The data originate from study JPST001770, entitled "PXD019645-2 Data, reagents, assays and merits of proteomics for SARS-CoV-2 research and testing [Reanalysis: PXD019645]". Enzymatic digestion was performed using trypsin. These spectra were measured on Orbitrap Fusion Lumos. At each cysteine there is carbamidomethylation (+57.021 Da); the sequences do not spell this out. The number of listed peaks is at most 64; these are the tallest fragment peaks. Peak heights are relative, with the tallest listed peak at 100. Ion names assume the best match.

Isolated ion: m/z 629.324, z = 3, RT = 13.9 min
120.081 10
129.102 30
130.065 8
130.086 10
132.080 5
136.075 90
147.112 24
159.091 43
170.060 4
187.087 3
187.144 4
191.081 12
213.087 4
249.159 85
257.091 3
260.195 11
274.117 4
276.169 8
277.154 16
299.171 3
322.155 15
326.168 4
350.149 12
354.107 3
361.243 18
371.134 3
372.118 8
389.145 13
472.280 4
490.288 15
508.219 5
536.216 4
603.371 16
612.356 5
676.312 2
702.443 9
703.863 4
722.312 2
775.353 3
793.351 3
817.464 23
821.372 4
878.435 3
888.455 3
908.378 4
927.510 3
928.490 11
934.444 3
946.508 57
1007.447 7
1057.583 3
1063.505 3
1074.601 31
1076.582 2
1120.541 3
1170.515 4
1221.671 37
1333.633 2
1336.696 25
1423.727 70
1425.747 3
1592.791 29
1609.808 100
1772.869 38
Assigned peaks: 120.081 (F immonium) | 129.102 (y_1-H2O) | 130.086 (y_1-NH3) | 136.075 (Y immonium) | 147.112 (y_1) | 159.091 (W immonium) | 249.159 (a_2) | 260.195 (y_2) | 274.117 (WS internal) | 276.169 (FK internal) | 277.154 (b_2) | 322.155 (YW-CO internal) | 350.149 (YW internal) | 361.243 (y_3) | 371.134 (WSD-H2O internal) | 389.145 (WSD internal) | 472.280 (y_4-H2O) | 490.288 (y_4) | 536.216 (WSDF internal) | 603.371 (y_5) | 702.443 (y_6) | 817.464 (y_7) | 928.490 (y_8-H2O) | 946.508 (y_8) | 1057.583 (y_9-NH3) | 1074.601 (y_9) | 1221.671 (y_10) | 1336.696 (y_11) | 1423.727 (y_12) | 1592.791 (y_13-NH3) | 1609.808 (y_13) | 1772.869 (y_14)
Putative peptide: IYWSDFKEDVIETIK [near certain, 99%]
Formula: C89H132N18O27; Bond coverage: 14 of 14; Precursor neutral mass: 1884.950 Da